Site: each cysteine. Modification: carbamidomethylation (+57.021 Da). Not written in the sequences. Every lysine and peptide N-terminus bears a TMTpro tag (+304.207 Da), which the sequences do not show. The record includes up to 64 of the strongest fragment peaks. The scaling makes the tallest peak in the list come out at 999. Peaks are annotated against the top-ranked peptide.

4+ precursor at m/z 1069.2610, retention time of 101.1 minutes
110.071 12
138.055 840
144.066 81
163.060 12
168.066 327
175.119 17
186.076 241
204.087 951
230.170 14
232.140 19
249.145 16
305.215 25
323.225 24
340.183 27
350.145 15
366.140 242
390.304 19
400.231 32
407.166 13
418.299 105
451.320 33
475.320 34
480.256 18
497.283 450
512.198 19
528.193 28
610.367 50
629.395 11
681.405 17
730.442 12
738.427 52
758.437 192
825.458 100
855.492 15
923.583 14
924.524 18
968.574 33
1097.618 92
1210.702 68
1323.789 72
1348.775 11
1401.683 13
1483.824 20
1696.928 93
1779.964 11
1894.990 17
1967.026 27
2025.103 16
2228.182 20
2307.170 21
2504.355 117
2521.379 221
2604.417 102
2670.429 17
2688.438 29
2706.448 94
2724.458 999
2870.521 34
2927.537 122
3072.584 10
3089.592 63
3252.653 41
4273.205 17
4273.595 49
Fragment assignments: 175.119 (y1), 232.140 (y2), 400.231 (y4), 497.283 (y5), 249.145 (y5^2+), 610.367 (y6), 681.405 (y7), 738.427 (y8), 825.458 (y9), 924.524 (y10), 418.299 (b1), 475.320 (b2), 629.395 (b4), 758.437 (b5), 855.492 (b6), 968.574 (b7), 1097.618 (b8), 1210.702 (b9), 1323.789 (b10), 1483.824 (b11), 1696.928 (b13), 2025.103 (b17), 480.256 (y5-NH3), 1894.990 (b16-NH3), 390.304 (a1), 730.442 (a5), 138.055 (ox HexNAc fragment), 144.066 (ox HexNAc fragment), 168.066 (ox HexNAc-2H2O), 186.076 (ox HexNAc-H2O), 204.087 (ox HexNAc), 366.140 (ox HexHexNAc), 512.198 (ox HexHexNAcFuc), 528.193 (ox Hex2HexNAc), 2521.379 (Y0), 2724.458 (Y1), 2870.521 (Y1+Fuc), 2927.537 (Y2), 3089.592 (Y3), 305.215 (whole tag)
Leading candidate: IGPGEPLELLCNVSGALPPAGR plus an N-glycan near 1753 Da; its composition is open, 90%
Neutral mass: 4273.015 Da

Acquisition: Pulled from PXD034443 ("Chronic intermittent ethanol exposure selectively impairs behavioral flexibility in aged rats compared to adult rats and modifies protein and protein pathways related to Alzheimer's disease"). Sample source (organism): Rattus norvegicus. Experimental condition: material: hippocampus; time: young adult (8 weeks old at start); tmt mix: ethanol gavage and water gavage rats; fraction: 7. The digest was prepared with trypsin. Instrument | Q Exactive HF.